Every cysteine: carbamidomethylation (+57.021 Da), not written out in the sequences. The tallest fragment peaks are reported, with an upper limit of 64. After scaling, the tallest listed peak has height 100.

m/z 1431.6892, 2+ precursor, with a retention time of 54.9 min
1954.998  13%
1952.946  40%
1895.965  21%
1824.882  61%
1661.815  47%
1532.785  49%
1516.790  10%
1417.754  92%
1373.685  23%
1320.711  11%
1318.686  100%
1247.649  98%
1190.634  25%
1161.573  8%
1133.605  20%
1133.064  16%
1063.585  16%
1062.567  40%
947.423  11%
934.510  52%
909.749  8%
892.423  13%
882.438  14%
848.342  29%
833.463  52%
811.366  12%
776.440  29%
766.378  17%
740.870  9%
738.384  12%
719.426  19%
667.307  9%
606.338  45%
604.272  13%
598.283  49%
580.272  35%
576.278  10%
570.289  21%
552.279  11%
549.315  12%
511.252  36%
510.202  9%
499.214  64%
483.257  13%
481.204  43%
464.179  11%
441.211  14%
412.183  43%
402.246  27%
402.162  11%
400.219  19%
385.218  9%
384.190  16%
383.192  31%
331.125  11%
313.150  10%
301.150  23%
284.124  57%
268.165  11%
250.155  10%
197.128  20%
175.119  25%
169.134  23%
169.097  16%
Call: VPADQSPAGSGAYEDVAGGAQTGGLGFNLR
Assignment confidence: 99%
Mods: none
Precursor error: +2.0 ppm
Explained intensity: 80%
From protein: Tyrosine-protein phosphatase non-receptor type 18 (PTPN18, Q99952)
Position in protein: 414-443
Species: Homo sapiens
Precursor neutral mass: 2861.364 Da
Stretches of unproven order: V1-P2, P7-A8, G9-S10, G11-A12, N28-L29
Matched peaks:
175.12 → y1
402.25 → y3
549.32 → y4
606.34 → y5
719.43 → y6
776.44 → y7
833.46 → y8
934.51 → y9
1062.57 → y10
1133.61 → y11
1190.63 → y12
1247.65 → y13
1318.69 → y14
1417.75 → y15
1532.79 → y16
1661.82 → y17
1824.88 → y18
1952.95 → y20
197.13 → b2
268.17 → b3
383.19 → b4
511.25 → b5
598.28 → b6
766.38 → b8
385.22 → y3-NH3
250.16 → b3-H2O
580.27 → b6-H2O
892.42 → b10-H2O
169.13 → a2
483.26 → a5
570.29 → a6
169.10 → int PA
284.12 → int PAD
301.15 → int AQT
313.15 → int QSP
331.13 → int DQS
384.19 → int QSPA
402.16 → int ADQS
412.18 → int PADQ
441.21 → int PAGSGA
499.21 → int PADQS

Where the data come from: Origin (species): Homo sapiens. The proteins underwent trypsin digestion. Precursor fragmentation: HCD.